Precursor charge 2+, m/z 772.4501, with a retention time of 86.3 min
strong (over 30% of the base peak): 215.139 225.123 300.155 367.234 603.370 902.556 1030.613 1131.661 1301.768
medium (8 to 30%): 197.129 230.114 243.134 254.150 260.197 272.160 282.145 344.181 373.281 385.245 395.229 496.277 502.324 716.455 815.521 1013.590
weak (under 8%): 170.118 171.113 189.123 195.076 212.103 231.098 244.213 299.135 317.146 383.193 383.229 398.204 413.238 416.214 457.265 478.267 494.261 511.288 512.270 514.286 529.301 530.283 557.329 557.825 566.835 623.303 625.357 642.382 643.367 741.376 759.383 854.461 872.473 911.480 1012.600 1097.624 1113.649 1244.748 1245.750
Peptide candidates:
- EIGITQSVITELLK	99%
Elemental formula: C69H122N16O23; Precursor error: -0.8 ppm; Cleavages seen: 11 of 13; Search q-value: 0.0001; Measured neutral mass: 1542.886 Da; Stretches of unproven order: E1-I2, L13-K14
Peak labels: 260.197 y2; 373.281 y3; 502.324 y4; 603.370 y5; 716.455 y6; 815.521 y7; 902.556 y8; 1030.613 y9; 1131.661 y10; 1244.748 y11; 1301.768 y12; 243.134 b2; 300.155 b3; 413.238 b4; 514.286 b5; 1012.600 y9-18; 1013.590 y9-17; 1113.649 y10-18; 557.329 y10-18^2; 557.825 y10-17^2; 642.382 y12-18^2; 225.123 b2-18; 282.145 b3-18; 395.229 b4-18; 496.277 b5-18; 215.139 a2; 272.160 a3; 385.245 a4; 171.113 int IG; 212.103 int TQ-18; 230.114 int TQ; 231.098 int TE; 299.135 int TQS-18; 317.146 int TQS; 344.181 int ITE; 416.214 int TQSV; 457.265 int ITEL; 1245.750 y11 isotope

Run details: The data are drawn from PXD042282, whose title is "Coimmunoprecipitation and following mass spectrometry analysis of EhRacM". The sample was taken from Entamoeba histolytica HM-1:IMSS. Recorded for this sample: strain: HM-1:IMSS; material: trophozoites; genotype: empty vector (pEhEx-HA mock); treatment: DSP crosslinking; medium: BIS medium; extract: anti-HA co-immunoprecipitation eluate. The sample was digested using trypsin. Instrument for these spectra: Orbitrap Fusion Lumos.